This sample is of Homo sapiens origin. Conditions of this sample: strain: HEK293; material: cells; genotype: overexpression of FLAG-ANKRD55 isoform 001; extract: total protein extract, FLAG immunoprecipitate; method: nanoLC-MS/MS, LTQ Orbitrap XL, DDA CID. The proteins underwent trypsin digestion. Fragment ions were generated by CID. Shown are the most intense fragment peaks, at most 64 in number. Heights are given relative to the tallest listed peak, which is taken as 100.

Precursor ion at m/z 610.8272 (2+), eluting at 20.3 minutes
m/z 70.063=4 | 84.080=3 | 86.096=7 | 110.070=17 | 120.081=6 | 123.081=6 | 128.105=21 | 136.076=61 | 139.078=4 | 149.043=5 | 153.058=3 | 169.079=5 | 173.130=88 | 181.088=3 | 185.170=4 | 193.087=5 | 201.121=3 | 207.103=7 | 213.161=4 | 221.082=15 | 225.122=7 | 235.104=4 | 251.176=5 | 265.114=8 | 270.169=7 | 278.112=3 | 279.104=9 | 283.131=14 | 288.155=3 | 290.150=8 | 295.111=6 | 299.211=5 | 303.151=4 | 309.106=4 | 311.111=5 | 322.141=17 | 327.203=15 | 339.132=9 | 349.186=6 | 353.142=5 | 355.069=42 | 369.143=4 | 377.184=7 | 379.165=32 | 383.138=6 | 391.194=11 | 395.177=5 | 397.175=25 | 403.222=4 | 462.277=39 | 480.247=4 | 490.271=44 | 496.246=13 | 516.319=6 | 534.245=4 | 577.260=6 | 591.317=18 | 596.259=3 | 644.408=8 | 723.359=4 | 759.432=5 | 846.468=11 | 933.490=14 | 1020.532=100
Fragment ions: 290.15 is y2, 403.22 is y3, 516.32 is y4, 644.41 is y5, 759.43 is y6, 846.47 is y7, 933.49 is y8, 1020.53 is y9, 201.12 is b2, 288.16 is b3, 173.13 is a2, 84.08 is imm(K-NH3), 86.10 is imm(L/I)
Proposed sequence: TVSSSDKLLDR
Conf.: 99%
Molecular formula: C50H89N15O20; Mass error: -0.8 ppm; Taxon: Homo sapiens; Observed mass: 1219.640 Da; Order taken from the database: T1-V2, D10-R11